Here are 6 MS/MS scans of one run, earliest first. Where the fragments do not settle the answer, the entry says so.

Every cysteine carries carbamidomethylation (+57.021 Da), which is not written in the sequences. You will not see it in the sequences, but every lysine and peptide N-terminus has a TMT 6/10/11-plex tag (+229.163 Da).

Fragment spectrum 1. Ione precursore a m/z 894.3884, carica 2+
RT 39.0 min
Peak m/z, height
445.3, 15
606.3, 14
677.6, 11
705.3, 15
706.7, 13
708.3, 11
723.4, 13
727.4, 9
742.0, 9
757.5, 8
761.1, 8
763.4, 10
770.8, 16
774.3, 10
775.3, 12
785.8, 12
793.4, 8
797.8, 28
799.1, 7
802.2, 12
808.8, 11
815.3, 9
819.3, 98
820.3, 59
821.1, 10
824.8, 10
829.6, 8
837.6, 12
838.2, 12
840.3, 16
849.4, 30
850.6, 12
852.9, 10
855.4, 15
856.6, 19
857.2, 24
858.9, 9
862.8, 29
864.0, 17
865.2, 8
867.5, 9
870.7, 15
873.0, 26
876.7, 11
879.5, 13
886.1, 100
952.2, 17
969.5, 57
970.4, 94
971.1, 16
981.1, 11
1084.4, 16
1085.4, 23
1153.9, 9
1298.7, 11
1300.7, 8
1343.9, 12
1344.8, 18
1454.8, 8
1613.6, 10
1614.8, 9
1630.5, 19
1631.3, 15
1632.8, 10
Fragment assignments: b5+ = 819.3, b5+ isotope = 820.3, y9+ = 969.5, y10+ = 1084.4, b2+ = 445.3, y7+ = 708.3, b13+ = 1613.6, b13+ isotope = 1614.8, y13-NH3+ = 1454.8
Possible identities:
- SQCVDCTGCSGTAR | 0.90
Calculated mass: 1786.7599 Da
Share of listed intensity explained: 24%
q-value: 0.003
Observed mass: 1786.762 Da
Residues whose order the peaks leave open: S1-Q2, C3-V4, C6-T7, G8-A13

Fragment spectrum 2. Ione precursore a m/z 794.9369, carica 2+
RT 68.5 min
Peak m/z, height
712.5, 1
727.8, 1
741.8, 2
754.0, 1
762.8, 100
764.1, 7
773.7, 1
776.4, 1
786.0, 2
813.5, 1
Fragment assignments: parent-H2O++ = 786.0
Possible identities:
- GTGM[Oxidation]LAGQSPVAVR | 0.60
Observed mass: 1587.859 Da

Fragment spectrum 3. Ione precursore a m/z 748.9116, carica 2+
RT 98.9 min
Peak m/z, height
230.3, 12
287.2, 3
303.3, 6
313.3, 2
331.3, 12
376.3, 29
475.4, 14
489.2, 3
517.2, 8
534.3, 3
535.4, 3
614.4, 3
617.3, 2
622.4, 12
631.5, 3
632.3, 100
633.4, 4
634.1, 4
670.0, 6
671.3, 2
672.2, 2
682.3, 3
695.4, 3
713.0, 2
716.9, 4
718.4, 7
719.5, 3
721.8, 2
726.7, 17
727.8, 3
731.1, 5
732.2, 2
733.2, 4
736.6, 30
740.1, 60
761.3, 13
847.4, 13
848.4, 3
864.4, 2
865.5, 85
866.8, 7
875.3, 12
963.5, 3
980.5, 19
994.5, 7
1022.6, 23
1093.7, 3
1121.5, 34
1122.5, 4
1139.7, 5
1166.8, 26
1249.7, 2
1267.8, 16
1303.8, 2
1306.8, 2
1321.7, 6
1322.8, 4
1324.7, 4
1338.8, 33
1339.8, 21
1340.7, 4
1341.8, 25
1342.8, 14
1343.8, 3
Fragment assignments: b3+ = 632.3, y5+ = 865.5, parent-H2O++ = 740.1, b7+ = 1121.5, y4+ = 736.6, y1+ = 376.3, y7+ = 1166.8, b6+ = 1022.6, y6+ = 980.5, y2+ = 475.4, a5+ or y5-H2O+ = 847.4, b4+ = 761.3, b1+ = 331.3, y3+ = 622.4, b5+ = 875.3, y4-H2O+ = 718.4, a6+ = 994.5, a1+ = 303.3, b3+ isotope = 633.4, b7+ isotope = 1122.5, y6-NH3+ = 963.5, b3-H2O+ = 614.4
Possible identities:
- TWDENFVK | 0.99
Calculated mass: 1495.8077 Da
Share of listed intensity explained: 66%
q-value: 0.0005
Observed mass: 1495.809 Da
Residues whose order the peaks leave open: none

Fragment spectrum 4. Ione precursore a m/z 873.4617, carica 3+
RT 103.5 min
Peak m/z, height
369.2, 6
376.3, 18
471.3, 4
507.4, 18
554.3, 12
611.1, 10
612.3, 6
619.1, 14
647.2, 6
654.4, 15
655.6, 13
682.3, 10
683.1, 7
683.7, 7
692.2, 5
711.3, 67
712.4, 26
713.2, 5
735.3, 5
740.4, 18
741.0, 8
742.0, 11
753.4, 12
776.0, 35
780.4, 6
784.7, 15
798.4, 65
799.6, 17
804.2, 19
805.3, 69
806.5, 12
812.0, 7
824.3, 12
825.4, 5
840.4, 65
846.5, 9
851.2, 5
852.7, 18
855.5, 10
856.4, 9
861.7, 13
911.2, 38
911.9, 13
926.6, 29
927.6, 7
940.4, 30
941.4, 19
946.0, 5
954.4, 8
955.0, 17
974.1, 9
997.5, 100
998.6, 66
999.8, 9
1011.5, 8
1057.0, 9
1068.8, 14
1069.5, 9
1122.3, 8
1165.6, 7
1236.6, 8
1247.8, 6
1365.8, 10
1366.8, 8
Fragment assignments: b8+ = 997.5, y4+ = 711.3, b8+ isotope = 998.6, b17++ = 840.4, y5+ = 798.4, b19++ = 911.2, b15++ = 776.0, y7+ = 940.4, b7+ = 926.6, y4+ isotope = 712.4, y7+ isotope = 941.4, y2+ = 507.4, y1+ = 376.3, b14++ = 740.4, y5+ isotope = 799.6, y3+ = 654.4, y9+ = 1068.8, b12+ = 1365.8, b6+ = 855.5, b22++ = 1057.0, y8+ = 1011.5, b12+ isotope = 1366.8, b7+ isotope = 927.6, b10+ = 1165.6, y5-H2O+ = 780.4, y13++ = 692.2, b2+ = 471.3
Possible identities:
- QLALEAAAPAAEGGAGAAASGM[Oxidation]MK | 0.90
- QLALEAAAPAAEGGAGAAASGMM[Oxidation]K | 0.10
Calculated mass: 2617.3610 Da
Share of listed intensity explained: 63%
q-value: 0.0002
Observed mass: 2617.363 Da
Residues whose order the peaks leave open: Q1-L2, A3-A6, P9-A10

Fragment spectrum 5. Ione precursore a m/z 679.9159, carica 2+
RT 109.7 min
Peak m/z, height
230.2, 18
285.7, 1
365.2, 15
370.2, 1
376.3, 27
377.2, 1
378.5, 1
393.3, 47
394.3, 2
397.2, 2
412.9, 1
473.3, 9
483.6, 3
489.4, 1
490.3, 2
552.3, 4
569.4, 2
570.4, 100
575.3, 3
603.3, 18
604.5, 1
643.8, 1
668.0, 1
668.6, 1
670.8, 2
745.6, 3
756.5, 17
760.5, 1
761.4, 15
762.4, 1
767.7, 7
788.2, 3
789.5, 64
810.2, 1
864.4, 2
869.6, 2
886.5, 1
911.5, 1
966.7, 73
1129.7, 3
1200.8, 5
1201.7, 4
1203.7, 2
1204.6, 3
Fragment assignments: y3+ = 570.4, y6+ = 966.7, b4+ = 789.5, b1+ = 393.3, y1+ = 376.3, b3+ = 603.3, y4+ = 756.5, a1+ = 365.2, a4+ = 761.4, y2+ = 473.3, y3-H2O+ = 552.3, a3+ = 575.3, parent-H2O++ = 670.8, b1+ isotope = 394.3, b2+ = 490.3, y1+ isotope = 377.2, b3+ isotope = 604.5
Possible identities:
- YPLWPPK | 0.99
Calculated mass: 1357.8164 Da
Share of listed intensity explained: 84%
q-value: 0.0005
Observed mass: 1357.817 Da
Residues whose order the peaks leave open: none

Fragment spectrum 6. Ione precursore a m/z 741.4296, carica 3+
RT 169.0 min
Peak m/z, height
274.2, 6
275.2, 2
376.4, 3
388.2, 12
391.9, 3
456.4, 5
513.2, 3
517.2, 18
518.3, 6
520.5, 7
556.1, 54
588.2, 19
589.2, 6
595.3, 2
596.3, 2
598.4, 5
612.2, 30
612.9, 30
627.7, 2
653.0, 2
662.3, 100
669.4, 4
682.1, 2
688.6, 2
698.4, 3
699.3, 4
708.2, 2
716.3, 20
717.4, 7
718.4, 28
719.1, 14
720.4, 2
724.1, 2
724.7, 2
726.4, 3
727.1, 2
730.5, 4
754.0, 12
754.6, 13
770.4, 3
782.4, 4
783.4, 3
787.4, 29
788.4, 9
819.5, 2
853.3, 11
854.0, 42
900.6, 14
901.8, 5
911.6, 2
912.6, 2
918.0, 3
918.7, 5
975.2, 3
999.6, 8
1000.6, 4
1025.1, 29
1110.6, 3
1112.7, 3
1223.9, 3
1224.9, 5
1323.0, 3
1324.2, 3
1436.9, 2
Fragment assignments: b11++ = 662.3, b9++ = 556.1, b10++ = 612.2, b18++ = 1025.1, y7+ = 787.4, b12++ = 718.4, y6+ = 716.3, y5+ = 588.2, y4+ = 517.2, y8+ = 900.6, y3+ = 388.2, b13++ = 754.0, b15++ = 853.3, y7+ isotope = 788.4, y9+ = 999.6, y6+ isotope = 717.4, y4+ isotope = 518.3, y2+ = 274.2, y5+ isotope = 589.2, b4+ = 598.4, y8+ isotope = 901.8, b5+ = 669.4, y9+ isotope = 1000.6, y6-NH3+ = 699.3, b6+ = 782.4, y10+ = 1112.7, b17++ = 975.2, b9+ = 1110.6, b16++ = 918.0, y7-NH3+ = 770.4, y6-H2O+ = 698.4, b11-H2O++ = 653.0, b7+ = 911.6
Possible identities:
- SPLAALEQAIVLAQAENVR | 0.99
Calculated mass: 2221.2633 Da
Share of listed intensity explained: 72%
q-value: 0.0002
Observed mass: 2221.267 Da
Residues whose order the peaks leave open: S1-A4, Q8-A9

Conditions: The sample was prepared from Paratrimastix pyriformis. Conditions of this sample: material: cells; tmt channels: differential centrifugation subcellular fractions (LOPIT). Enzyme used for proteolysis: trypsin. Instrument and fragmentation method: Orbitrap Fusion, CID. Fragment masses are of low resolution, good to about 0.5 m/z.